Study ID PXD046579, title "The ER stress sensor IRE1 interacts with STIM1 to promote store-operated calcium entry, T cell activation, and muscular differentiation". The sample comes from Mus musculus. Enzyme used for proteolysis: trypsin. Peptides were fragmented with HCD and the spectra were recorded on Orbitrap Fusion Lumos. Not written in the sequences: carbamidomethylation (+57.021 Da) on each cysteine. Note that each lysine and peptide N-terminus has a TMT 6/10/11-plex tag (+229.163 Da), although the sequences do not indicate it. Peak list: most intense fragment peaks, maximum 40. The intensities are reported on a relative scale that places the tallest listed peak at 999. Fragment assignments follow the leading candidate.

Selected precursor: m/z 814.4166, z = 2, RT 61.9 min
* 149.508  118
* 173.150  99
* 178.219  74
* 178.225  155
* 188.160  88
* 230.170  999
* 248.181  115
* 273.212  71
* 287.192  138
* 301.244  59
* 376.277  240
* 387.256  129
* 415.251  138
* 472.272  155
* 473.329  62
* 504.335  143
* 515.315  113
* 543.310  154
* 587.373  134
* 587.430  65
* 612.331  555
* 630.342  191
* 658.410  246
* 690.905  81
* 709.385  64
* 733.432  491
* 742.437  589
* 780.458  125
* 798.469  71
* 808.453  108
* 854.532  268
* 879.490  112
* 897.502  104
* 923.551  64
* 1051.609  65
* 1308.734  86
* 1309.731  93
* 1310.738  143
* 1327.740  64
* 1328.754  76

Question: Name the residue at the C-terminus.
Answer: K (lysine).

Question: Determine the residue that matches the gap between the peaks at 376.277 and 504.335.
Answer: Observed difference: 128.058. Matching residue: glutamine (Q). Residue mass: 128.059.

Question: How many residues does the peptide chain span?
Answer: Length: 11 residues.

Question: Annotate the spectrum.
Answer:
intact tag	230.170
b1	287.192
y1	376.277
a2	387.256
b2	415.251
b3	472.272
y2	504.335
a4	515.315
b4	543.310
y3-64	587.373
b5-98	612.331
y4-64	658.410
b6-98	709.385
b7-98	808.453
y6-64	854.532
b8-98	879.490

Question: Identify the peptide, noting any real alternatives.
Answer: GQGAS[Phospho]PVAM[Oxidation]QK (confidence 0.99)

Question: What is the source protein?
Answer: Vinculin (Vcl, Q64727), residues 342 to 352.

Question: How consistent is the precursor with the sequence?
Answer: Error in ppm: -1.2 (calculated m/z 814.4176).